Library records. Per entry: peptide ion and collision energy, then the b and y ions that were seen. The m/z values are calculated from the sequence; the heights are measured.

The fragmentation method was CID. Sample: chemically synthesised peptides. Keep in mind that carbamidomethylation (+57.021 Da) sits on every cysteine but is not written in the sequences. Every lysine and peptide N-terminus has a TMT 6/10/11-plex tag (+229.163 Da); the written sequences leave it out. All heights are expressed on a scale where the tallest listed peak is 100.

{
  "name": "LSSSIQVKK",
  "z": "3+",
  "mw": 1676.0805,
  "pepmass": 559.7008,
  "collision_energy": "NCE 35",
  "moz": [343.2543,367.2704,376.2757,416.8047,430.2863,480.8340,517.3184,537.3760,580.8920,604.3503,624.4080,651.4133,667.9240,717.4344,733.5336,832.6021,845.4930,944.5614,960.6606,1073.7446],
  "y": [18,10,45,18,11,26,13,16,14,17,25,34,100,13,17,11,14,8,13,2],
  "ann": ["b1","y2 2+","y1","y3 2+","b2","y4 2+","b3","y5 2+","y6 2+","b4","y7 2+","b8 2+","y8 2+","b5","y2","y3","b6","b7","y4","y5"]
}

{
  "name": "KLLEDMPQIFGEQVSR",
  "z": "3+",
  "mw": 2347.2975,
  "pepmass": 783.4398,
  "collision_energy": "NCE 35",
  "moz": [294.2177,350.7597,407.3018,471.8231,489.2780,529.3365,580.8066,587.4281,594.8568,618.3206,643.3831,646.3268,675.3420,700.5121,707.4124,763.9545,768.3616,813.5963,822.4105,824.9036,837.4886,865.9994,930.5207,935.4945,942.6389,994.5500,1044.0842,1057.6658,1063.5531,1087.6002,1160.6058,1188.7063,1291.6464,1406.6732,1535.7158],
  "y": [2,4,5,8,5,100,9,2,25,2,7,1,14,2,35,14,2,2,23,3,5,3,4,13,2,2,1,10,4,3,23,11,14,2,1],
  "ann": ["b1 2+","b2 2+","b3 2+","b4 2+","y4","b5 2+","y10 2+","b1","b6 2+","y5","b7 2+","y11 2+","y6","b2","b8 2+","b9 2+","y13 2+","b3","y7","y14 2+","b10 2+","b11 2+","b12 2+","y8","b4","b13 2+","b14 2+","b5","y9","b15 2+","y10","b6","y11","y12","y13"]
}

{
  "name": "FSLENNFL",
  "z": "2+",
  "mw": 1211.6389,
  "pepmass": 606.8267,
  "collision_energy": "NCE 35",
  "moz": [279.1703,377.2386,464.2707,507.2562,577.3547,706.3973,820.4402,934.4832],
  "y": [20,30,10,20,30,40,20,100],
  "ann": ["y2","b1","b2","y4","b3","b4","b5","b6"]
}

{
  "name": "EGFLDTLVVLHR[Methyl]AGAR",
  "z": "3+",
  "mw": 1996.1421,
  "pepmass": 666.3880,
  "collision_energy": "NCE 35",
  "moz": [246.1561,272.6693,303.1775,341.1988,359.2128,374.2146,397.7408,416.2343,496.8092,544.3314,563.3027,603.8751,661.3886,676.3867,681.3903,717.9306,727.4163,791.4137,794.4744,812.4746,819.9756,847.9932,876.5039,892.4614,893.5428,912.0225,992.6112,1005.5454,1104.6139,1105.6953,1203.6823,1206.7429,1316.7664],
  "y": [1,2,5,7,11,18,4,7,7,8,22,98,13,15,5,10,7,100,5,24,63,12,48,47,26,53,2,35,20,13,9,1,10],
  "ann": ["y2","y5 2+","y3","y6 2+","b1","y4","y7 2+","b2","y9 2+","y5","b3","y11 2+","y12 2+","b4","y6","y13 2+","b11 2+","b5","y7","b12 2+","y15 2+","b13 2+","b14 2+","b6","y8","b15 2+","y9","b7","b8","y10","b9","y11","b10"]
}

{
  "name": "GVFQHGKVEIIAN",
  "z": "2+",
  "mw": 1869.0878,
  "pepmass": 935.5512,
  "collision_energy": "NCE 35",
  "moz": [386.2601,533.3285,559.3086,606.8663,656.4005,658.3770,661.3871,720.9218,777.4639,792.4590,798.4460,834.0059,855.4675,869.5244,1015.6349,1072.6564,1209.7153,1212.7253,1484.8423],
  "y": [3,4,1,11,15,3,9,74,81,2,9,98,8,100,1,6,4,1,2],
  "ann": ["b2","b3","y5","b7 2+","b8 2+","y6","b4","b9 2+","b10 2+","y12 2+","b5","b11 2+","b6","b12 2+","y7","y8","y9","b7","y11"]
}

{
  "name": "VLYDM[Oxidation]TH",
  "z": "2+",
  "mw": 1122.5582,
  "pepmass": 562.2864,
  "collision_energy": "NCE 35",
  "moz": [257.1244,329.2386,404.1598,442.3227,605.3860,720.4130,795.3342,867.4484,968.4960],
  "y": [14,14,29,14,14,86,7,36,100],
  "ann": ["y2","b1","y3","b2","b3","b4","y6","b5","b6"]
}

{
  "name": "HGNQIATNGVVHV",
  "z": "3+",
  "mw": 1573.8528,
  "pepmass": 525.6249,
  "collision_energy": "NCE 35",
  "moz": [255.1452,255.6554,269.6504,333.6797,354.2136,363.2007,367.2291,390.2217,398.7192,424.2506,425.7403,453.2820,455.2613,476.2641,510.3035,519.2905,533.2856,538.2935,561.7963,576.3120,604.8228,611.3305,624.3464,660.8647,666.3521,725.3940,729.3942,779.4362,796.4312,850.4733,909.5153],
  "y": [5,1,6,100,5,2,15,87,4,2,34,8,5,18,22,3,4,8,9,1,1,6,15,5,17,32,2,21,60,3,7],
  "ann": ["y2","y5 2+","b3 2+","b4 2+","y3","y7 2+","b1","b5 2+","y8 2+","b2","b6 2+","y4","y9 2+","b7 2+","y5","y10 2+","b8 2+","b3","b9 2+","y11 2+","y12 2+","b10 2+","y6","b11 2+","b4","y7","b12 2+","b5","y8","b6","y9"]
}

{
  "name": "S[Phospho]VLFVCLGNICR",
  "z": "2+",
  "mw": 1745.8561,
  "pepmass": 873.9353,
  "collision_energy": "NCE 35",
  "moz": [335.1496,397.1686,446.7100,448.2337,496.2370,562.2766,609.3210,619.2980,626.3205,675.8547,732.3821,756.3895,855.4579,892.4128,991.4812,1015.4885,1128.5726,1138.5496,1185.5940,1251.6337,1299.6370,1350.7020,1412.7211,1572.7517],
  "y": [5,25,3,5,3,11,36,40,2,3,34,55,75,100,78,13,17,77,5,60,6,51,7,6],
  "ann": ["y2","b1","y7 2+","y3","b2","y4","b3","y5","y10 2+","y11 2+","y6","b4","b5","y7","y8","b6","b7","y9","b8","y10","b9","y11","b10","b11"]
}

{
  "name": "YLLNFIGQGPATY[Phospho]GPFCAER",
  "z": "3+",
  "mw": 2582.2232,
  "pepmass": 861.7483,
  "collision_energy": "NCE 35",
  "moz": [304.1616,341.6525,375.1987,390.1789,393.2336,418.6896,506.3176,535.2293,540.2045,590.7283,619.4017,626.2468,674.7732,682.2977,703.2839,733.4446,767.3132,779.3505,795.8240,836.3719,852.3660,880.5130,982.9217,993.5970,1039.4637,1050.6185,1079.4016,1096.0057,1178.6771,1180.4493,1235.6986,1251.4865,1332.7513,1348.5392,1403.7885,1405.5607],
  "y": [2,1,12,6,3,2,7,13,2,10,20,12,60,13,100,33,26,28,62,98,58,19,10,51,2,20,19,14,42,23,32,4,4,15,9,7],
  "ann": ["y2","y5 2+","y3","y6 2+","b1","y7 2+","b2","y4","y8 2+","y9 2+","b3","y10 2+","y11 2+","y5","y12 2+","b4","y13 2+","y6","y14 2+","y7","y15 2+","b5","y17 2+","b6","y18 2+","b7","y8","y19 2+","b8","y9","b9","y10","b10","y11","b11","y12"]
}